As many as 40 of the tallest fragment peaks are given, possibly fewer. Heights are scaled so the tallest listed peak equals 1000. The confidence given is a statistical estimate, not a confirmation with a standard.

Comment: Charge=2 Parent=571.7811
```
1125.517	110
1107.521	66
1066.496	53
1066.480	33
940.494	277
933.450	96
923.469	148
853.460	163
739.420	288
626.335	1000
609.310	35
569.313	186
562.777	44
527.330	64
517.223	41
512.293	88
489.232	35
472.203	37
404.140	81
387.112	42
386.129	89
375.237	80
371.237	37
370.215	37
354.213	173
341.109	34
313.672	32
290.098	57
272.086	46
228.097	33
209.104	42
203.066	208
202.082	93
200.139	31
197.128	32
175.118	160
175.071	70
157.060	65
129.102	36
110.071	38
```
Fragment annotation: 175.118 -> y1; 375.237 -> y3; 512.293 -> y4; 569.313 -> y5; 626.335 -> y6; 313.672 -> y6++; 739.420 -> y7; 370.215 -> y7++; 853.460 -> y8; 940.494 -> y9; 203.066 -> b2; 290.098 -> b3; 404.140 -> b4; 517.223 -> b5; 609.310 -> y6-NH3; 923.469 -> y9-NH3; 272.086 -> b3-H2O; 386.129 -> b4-H2O; 387.112 -> b4-NH3; 175.071 -> a2; 489.232 -> a5; 562.777 -> parent-H2O++; 202.082 -> internal-SN; 110.071 -> immonium H
Ranked matches:
* SDSNLGGHSIR (confidence 99%)
Modifications: none | Monoisotopic mass: 1141.5476 Da | Intensity explained: 78% | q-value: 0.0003 | Order not shown by the fragments: S1-D2, S9-I10

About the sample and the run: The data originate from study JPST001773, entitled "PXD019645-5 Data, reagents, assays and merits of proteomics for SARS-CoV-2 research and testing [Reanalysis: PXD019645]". The digest was prepared with trypsin. Acquisition was done on Orbitrap Fusion Lumos.